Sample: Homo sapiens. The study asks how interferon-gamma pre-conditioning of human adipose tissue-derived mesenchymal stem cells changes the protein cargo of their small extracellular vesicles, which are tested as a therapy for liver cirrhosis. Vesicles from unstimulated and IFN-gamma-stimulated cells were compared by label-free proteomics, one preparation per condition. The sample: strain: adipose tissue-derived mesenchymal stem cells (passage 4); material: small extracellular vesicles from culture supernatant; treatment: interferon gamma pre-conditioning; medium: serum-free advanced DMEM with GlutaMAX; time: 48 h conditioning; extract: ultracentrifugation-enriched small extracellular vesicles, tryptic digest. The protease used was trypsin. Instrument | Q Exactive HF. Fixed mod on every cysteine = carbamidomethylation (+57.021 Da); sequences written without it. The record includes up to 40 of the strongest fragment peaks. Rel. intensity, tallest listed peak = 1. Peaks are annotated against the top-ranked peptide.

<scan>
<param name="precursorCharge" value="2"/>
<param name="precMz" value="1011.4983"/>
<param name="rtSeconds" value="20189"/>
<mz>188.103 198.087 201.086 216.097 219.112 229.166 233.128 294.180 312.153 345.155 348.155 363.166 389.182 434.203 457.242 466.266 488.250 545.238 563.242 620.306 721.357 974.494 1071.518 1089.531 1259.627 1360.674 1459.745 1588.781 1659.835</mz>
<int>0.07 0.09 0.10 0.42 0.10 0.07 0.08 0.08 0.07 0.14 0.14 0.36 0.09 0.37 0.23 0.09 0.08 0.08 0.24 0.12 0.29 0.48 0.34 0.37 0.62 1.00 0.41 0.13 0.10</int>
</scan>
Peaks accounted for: a(2) (188.103), b(2)-H2O (198.087), internal-AE (201.086), b(2) (216.097), internal-FA (219.112), y(2) (294.180), b(3)-H2O (345.155), internal-FAE (348.155), b(3) (363.166), b(4) (434.203), y(3) (457.242), b(5)-H2O (545.238), b(5) (563.242), y(4) (620.306), y(5) (721.357), y(8) (974.494), y(9)-H2O (1071.518), y(9) (1089.531), y(11) (1259.627), y(12) (1360.674), y(13) (1459.745), y(14) (1588.781), y(15) (1659.835)
Best candidate: NTFAEVTGLS(+27.99)PGVTYYFK
Match confidence: 0.90
PTMs: formylation on S10
Molecular formula: C95H136N20O29
Calculated monoisotopic mass: 2020.9782 Da
Share of listed intensity explained: 93%
Bond coverage: 12 of 17
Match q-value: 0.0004
Source protein: Fibronectin (FN1, P02751)
Protein positions: 959-976